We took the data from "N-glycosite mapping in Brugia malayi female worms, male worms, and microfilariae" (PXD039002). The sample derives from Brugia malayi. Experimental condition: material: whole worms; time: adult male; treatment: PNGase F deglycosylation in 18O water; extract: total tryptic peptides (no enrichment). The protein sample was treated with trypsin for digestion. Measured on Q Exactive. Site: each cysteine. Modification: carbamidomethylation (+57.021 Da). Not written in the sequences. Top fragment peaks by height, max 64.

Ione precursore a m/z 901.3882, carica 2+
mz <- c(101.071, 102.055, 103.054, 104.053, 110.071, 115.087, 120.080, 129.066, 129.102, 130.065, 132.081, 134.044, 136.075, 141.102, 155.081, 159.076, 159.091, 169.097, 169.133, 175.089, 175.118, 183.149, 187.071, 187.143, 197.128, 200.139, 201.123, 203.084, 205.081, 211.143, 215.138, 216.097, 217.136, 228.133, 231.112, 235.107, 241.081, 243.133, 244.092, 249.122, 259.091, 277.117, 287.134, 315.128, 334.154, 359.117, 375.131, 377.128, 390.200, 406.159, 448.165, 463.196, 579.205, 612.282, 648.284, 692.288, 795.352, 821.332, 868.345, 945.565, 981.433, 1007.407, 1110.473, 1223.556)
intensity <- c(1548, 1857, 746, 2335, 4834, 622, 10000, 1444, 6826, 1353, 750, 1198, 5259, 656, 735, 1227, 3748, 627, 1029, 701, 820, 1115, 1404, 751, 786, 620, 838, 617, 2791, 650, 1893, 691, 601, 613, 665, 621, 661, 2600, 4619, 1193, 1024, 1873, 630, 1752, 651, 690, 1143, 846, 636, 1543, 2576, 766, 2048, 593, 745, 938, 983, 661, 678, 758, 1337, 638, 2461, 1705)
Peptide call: IEFEEFWELMAGDAD (confidence 0.99)
Modified residues: none | Formula: C82H112N16O28S | Calculated mass: 1800.7553 Da | Precursor mass error: +3.6 ppm | Explained intensity: 64% | Backbone bonds with an ion: 11 of 14 | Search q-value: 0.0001 | Protein: BMA-PAT-10, isoform c (Bma-pat-10, A0A1I9G673) | Residues: 165-179 | Protein's organism: Brugia malayi | Precursor neutral mass: 1800.762 Da
Ion assignments: 120.080 -> imm F, 244.092 -> internal AGD, 159.091 -> imm W, 205.081 -> y2, 243.133 -> b2, 448.165 -> y5, 1110.473 -> b8, 104.053 -> imm M, 579.205 -> y6, 215.138 -> a2, 277.117 -> internal EF, 102.055 -> imm E, 315.128 -> internal AGDA, 1223.556 -> b9, 101.071 -> internal AG-CO, 406.159 -> internal EFE, 129.066 -> internal AG, 187.071 -> y2-H2O, 981.433 -> b7, 134.044 -> y1, 249.122 -> internal EF-CO, 375.131 -> internal MAGD, 259.091 -> internal EE, 795.352 -> b6, 692.288 -> y7, 377.128 -> y4, 463.196 -> internal EFW, 648.284 -> b5, 175.089 -> internal MA-CO, 359.117 -> y4-H2O, 241.081 -> internal EE-H2O, 821.332 -> y8, 334.154 -> internal FW, 1007.407 -> y9, 390.200 -> b3, 203.084 -> internal MA